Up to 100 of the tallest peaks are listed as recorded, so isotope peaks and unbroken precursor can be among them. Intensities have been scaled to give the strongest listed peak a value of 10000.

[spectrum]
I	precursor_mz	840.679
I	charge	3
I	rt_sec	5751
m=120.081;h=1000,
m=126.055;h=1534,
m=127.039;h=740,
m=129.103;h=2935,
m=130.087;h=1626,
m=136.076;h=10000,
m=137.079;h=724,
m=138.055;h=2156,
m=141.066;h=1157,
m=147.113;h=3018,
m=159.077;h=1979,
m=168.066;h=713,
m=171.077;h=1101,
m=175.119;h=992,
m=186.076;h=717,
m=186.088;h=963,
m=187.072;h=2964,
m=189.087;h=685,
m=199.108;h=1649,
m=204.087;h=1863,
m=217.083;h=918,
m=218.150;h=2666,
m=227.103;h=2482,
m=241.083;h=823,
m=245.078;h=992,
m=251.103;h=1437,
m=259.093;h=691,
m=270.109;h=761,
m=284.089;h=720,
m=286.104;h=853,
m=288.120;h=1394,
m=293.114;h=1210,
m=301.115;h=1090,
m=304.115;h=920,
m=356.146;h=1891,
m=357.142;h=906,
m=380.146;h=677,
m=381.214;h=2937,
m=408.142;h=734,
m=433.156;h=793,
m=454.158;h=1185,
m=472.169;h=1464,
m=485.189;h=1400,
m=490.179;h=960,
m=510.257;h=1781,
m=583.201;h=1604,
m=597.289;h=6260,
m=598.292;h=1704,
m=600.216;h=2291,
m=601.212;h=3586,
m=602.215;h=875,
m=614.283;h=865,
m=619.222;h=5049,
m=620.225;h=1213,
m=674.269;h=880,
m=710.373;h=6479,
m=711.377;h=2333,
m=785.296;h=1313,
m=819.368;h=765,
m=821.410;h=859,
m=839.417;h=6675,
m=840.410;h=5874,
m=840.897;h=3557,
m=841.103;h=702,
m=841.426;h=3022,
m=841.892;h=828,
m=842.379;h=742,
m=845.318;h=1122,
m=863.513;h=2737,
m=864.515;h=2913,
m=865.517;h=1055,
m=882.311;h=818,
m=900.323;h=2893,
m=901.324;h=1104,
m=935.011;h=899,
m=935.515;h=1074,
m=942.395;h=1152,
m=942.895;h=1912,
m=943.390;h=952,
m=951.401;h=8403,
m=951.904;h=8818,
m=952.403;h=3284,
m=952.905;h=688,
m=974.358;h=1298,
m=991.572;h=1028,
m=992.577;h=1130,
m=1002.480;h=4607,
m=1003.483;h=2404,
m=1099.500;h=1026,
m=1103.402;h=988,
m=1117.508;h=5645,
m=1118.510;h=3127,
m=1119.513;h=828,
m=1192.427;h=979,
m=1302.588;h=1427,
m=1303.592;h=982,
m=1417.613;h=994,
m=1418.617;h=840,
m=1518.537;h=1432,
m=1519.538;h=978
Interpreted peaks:
ion	m/z
y1 +K	147.113
y2 +A	218.150
y3 +Y	381.214
y4 +E	510.257
y5 +S	597.289
y6 +L	710.373
y8 +YE	1002.480
y9 +D	1117.508
y11 +GQ	1302.588
y12 +D	1417.613
y16^2	951.401
b2 +GE	187.072
b3 +T	288.120
b5 +SD	490.179
b6 +E	619.222
b8 +PE	845.318
b9 +E	974.358
b10 +E	1103.402
b14	1518.537
y1-H2O	129.103
y1-NH3	130.087
y7-H2O	821.410
y9-H2O	1099.500
y10-H2O^2	614.283
y16-H2O^2	942.395
y16-NH3^2	942.895
b3-H2O	270.109
b4-H2O	357.142
b5-H2O	472.169
b6-H2O	601.212
a2	159.077
int. TS-H2O	171.077
int. GQ	186.088
int. TS	189.087
int. EP-CO	199.108
int. SE	217.083
int. EP	227.103
int. EE-H2O	241.083
int. DE	245.078
int. EE	259.093
int. TSD-H2O	286.104
int. YE	293.114
int. DGQ	301.115
int. TSD	304.115
int. EPE	356.146
int. SEY	380.146
int. DYE	408.142
int. ETSD	433.156
int. EPEE	485.189
int. PEEED	600.216
imm Y	136.076
imm Y iso1	137.079
y5 iso1	598.292
b6-H2O iso1	602.215
b6 iso1	620.225
y6 iso1	711.377
y16-NH3^2 iso1	943.390
y16^2 iso1	951.904
y16^2 iso2	952.403
y16^2 iso3	952.905
y8 iso1	1003.483
y9 iso1	1118.510
y9 iso2	1119.513
y11 iso1	1303.592
y12 iso1	1418.617
b14 iso1	1519.538
Best candidate: GETSDEPEEEDGQDYELSEYAK - very high
Modified residues: none; Formula: C104H150N24O49; Monoisotopic mass: 2518.9983 Da; Matched intensity: 71%; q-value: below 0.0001; From protein: procollagen-proline 4-dioxygenase (692683, Q53EK0); Residues: 267-288; Species: Bombyx mori; Precursor neutral mass: 2519.015 Da; Residues the ladder does not order: G1-E2, S4-D5, P7-E8, G12-Q13, Y15-E16

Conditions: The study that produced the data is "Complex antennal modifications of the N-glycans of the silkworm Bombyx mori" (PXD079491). organism=Bombyx mori. Recorded for this sample: extract: HILIC glycopeptide enrichment, trypsin in-solution digest. The sample was digested using trypsin. The peptide ions were fragmented by HCD; the mass spectrometer was Q Exactive HF.